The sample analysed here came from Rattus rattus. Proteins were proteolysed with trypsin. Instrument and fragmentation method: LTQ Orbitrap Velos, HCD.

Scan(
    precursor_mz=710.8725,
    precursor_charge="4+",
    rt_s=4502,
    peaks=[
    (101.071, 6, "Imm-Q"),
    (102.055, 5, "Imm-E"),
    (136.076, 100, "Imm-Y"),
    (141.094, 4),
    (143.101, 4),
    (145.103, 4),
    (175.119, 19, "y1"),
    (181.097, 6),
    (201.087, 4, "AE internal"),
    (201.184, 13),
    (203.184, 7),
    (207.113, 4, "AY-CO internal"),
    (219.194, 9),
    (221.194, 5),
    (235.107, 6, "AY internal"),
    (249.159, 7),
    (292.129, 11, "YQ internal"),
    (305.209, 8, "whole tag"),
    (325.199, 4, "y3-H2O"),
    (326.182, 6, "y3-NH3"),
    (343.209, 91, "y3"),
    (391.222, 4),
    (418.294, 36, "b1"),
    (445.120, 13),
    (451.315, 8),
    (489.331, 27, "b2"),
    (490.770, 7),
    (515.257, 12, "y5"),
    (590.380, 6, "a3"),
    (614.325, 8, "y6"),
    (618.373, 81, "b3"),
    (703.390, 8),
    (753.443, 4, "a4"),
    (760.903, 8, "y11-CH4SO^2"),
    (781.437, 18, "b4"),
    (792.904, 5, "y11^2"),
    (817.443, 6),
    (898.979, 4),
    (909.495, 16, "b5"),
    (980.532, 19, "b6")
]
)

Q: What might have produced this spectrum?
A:
* [iTRAQ8plex]-LAEYQAYIDFEM[Oxidation]K[iTRAQ8plex]VGDPAR | very high

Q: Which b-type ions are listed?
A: b1, b2, b3, b4, b5 and b6.

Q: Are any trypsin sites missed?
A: Uncut after K13; total 1.

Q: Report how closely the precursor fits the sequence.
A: The calculated value is m/z 710.8742, and the resulting error is -2.4 ppm.

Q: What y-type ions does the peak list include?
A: y1, y3, y5, y6 and y11.